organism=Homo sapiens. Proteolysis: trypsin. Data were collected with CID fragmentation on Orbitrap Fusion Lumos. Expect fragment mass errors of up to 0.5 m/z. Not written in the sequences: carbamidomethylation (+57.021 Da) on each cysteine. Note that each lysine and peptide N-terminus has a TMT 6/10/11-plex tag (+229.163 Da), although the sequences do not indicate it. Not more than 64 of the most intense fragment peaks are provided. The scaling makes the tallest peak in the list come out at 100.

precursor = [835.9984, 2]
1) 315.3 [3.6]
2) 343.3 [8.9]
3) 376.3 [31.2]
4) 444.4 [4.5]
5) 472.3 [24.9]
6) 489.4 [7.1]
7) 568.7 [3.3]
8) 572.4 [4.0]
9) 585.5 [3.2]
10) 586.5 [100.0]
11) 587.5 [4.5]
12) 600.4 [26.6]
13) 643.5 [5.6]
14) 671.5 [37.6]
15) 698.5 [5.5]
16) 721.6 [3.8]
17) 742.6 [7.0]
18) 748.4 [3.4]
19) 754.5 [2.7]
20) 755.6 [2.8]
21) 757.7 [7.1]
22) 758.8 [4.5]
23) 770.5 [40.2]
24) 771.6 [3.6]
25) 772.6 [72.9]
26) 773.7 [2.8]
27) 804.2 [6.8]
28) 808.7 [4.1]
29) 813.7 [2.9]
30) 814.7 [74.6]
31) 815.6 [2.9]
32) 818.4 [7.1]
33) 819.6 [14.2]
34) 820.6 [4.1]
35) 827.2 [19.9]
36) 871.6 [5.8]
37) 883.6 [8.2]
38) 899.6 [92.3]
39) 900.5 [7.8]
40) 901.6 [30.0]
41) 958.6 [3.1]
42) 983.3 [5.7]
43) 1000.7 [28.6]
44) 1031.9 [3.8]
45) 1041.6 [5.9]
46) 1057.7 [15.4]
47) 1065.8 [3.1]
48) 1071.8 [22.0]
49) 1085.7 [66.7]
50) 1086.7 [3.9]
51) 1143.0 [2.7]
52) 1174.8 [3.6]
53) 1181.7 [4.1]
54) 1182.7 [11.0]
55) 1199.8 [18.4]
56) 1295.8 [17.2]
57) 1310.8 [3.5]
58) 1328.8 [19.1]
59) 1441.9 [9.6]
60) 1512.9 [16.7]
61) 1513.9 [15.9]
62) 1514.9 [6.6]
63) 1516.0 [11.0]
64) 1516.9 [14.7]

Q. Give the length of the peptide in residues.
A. A total of 10 residues.

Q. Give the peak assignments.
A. 315.3 -> a1+; 343.3 -> b1+; 376.3 -> y1+; 444.4 -> a2+; 472.3 -> b2+; 489.4 -> y2+; 572.4 -> a3+; 586.5 -> y3+; 587.5 -> y3+ iso1; 600.4 -> b3+ or y8++; 643.5 -> a4+; 671.5 -> b4+; 742.6 -> a5+; 754.5 -> y4-H2O+; 755.6 -> y4-NH3+; 770.5 -> b5+; 771.6 -> b5+ iso1; 772.6 -> y4+; 773.7 -> y4+ iso1; 827.2 -> p-H2O++; 871.6 -> a6+; 883.6 -> y5-H2O+; 899.6 -> b6+; 900.5 -> b6+ iso1; 901.6 -> y5+; 1000.7 -> y6+; 1057.7 -> a7+; 1071.8 -> y7+; 1085.7 -> b7+; 1086.7 -> b7+ iso1; 1181.7 -> y8-H2O+; 1182.7 -> b8+; 1199.8 -> y8+; 1295.8 -> b9+; 1310.8 -> y9-H2O+; 1328.8 -> y9+

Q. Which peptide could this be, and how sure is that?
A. LEQAVEWPLK (0.99)

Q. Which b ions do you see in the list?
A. b1, b2, b4, b5, b6, b7, b8 and b9.

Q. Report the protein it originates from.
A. ATPase family gene 2 protein homolog A (AFG2A, Q8NB90), residues 639 to 648.

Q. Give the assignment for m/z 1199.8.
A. The ion observed at m/z 1199.8 is y8+. It represents the last 8 residues (QAVEWPLK), charge 1+.